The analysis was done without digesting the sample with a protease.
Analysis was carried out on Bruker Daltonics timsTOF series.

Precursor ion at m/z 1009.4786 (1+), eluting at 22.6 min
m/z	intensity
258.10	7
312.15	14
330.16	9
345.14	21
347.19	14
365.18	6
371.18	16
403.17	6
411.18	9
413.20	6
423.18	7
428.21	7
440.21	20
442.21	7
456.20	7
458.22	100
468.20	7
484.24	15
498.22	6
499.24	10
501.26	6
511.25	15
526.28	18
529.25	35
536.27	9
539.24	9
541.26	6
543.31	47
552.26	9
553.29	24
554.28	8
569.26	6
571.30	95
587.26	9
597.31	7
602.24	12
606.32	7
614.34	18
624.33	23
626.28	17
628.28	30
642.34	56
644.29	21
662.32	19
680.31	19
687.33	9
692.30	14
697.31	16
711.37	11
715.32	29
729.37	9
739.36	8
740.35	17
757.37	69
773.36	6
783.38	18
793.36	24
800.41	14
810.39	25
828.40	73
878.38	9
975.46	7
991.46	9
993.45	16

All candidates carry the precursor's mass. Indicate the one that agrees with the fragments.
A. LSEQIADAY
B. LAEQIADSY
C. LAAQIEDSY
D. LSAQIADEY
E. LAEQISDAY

The peptide is LSEQIADAY (A). Count of matched b and y ions: 8 for A, 1 for B, 2 for C, 1 for D and 3 for E.

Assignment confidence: near certain
Annotation: 258.10 is int EQ, 330.16 is b_3, 345.14 is int SEQ, 371.18 is int EQI, 428.21 is int QIAD, 440.21 is b_4-18, 458.22 is b_4, 543.31 is a_5, 552.26 is y_5, 553.29 is b_5-18, 554.28 is b_5-17, 571.30 is b_5, 614.34 is a_6, 624.33 is b_6-18, 642.34 is b_6, 662.32 is y_6-18, 680.31 is y_6, 729.37 is a_7, 739.36 is b_7-18, 757.37 is b_7, 800.41 is a_8, 810.39 is b_8-18, 828.40 is b_8, 878.38 is y_8-18, 991.46 is precursor-18